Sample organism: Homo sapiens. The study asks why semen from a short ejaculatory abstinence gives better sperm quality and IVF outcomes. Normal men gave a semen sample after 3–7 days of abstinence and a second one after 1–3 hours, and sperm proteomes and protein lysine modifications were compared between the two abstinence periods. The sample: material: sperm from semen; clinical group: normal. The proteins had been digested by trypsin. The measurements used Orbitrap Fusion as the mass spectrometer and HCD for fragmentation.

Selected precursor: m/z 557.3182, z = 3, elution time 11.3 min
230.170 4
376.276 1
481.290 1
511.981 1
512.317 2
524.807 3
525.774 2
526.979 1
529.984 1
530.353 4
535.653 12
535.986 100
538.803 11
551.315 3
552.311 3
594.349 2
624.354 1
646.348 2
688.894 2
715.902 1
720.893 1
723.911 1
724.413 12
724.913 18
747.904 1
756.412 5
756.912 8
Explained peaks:
- 376.28: y1 +K(+229.16)
- 594.35: y3 +AM(+15.99)
- 481.29: b5²⁺
- 538.80: b6²⁺ +D
- 530.35: y3-CH4SO
- 535.99: precursor-CH4SO³⁺
- 551.32: precursor-H2O³⁺
- 230.17: cleaved tag
Leading candidate: (+229.16)-GTSK(+229.16)EDAM(+15.99)K(+229.16) 90%
Modified residues: a TMT 6/10/11-plex tag on the N-terminus, a TMT 6/10/11-plex tag on K4, oxidation on M8 and a TMT 6/10/11-plex tag on K9
Elemental formula: C62[13C]12H127N14[15N]3O23S
Theoretical neutral mass: 1668.9325 Da
Matched intensity: 61%
Backbone bonds with an ion: 3 of 8
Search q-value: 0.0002
Protein's organism: Homo sapiens
Neutral mass: 1668.933 Da